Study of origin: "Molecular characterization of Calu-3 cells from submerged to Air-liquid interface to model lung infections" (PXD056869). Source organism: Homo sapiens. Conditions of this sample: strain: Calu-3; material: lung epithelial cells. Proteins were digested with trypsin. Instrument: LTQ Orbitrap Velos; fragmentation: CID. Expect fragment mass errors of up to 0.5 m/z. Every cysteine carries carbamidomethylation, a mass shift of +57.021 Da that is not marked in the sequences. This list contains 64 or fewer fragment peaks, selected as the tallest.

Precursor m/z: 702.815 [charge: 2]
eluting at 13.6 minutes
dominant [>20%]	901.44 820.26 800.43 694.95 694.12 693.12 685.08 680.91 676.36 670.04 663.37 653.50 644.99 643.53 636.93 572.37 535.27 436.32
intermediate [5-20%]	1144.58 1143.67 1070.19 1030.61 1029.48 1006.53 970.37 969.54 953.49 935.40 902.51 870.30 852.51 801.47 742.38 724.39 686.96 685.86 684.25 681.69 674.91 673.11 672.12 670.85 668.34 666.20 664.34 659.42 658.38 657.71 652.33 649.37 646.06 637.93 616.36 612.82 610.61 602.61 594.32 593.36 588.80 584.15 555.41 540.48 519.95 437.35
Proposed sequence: TCNGATHQVTCR
Match confidence: 0.99
Next best: none
PTMs: only the fixed ones
Calculated mass: 1403.6034 Da
Bond coverage: 8 of 11
Source protein: IgGFc-binding protein (FCGBP, Q9Y6R7)
Measured neutral mass: 1403.615 Da
Residues the ladder does not order: G4-A5, T10-R12
Annotated peaks: 436.32 -> y3, 437.35 -> y3 isotope, 535.27 -> y4, 572.37 -> y10++, 652.33 -> y11++, 663.37 -> y5, 664.34 -> y5 isotope, 694.12 -> prec-H2O++, 724.39 -> b7-H2O, 742.38 -> b7, 800.43 -> y6, 801.47 -> y6 isotope, 852.51 -> b8-H2O, 870.30 -> b8, 901.44 -> y7, 902.51 -> y7 isotope, 969.54 -> b9, 1029.48 -> y9, 1143.67 -> y10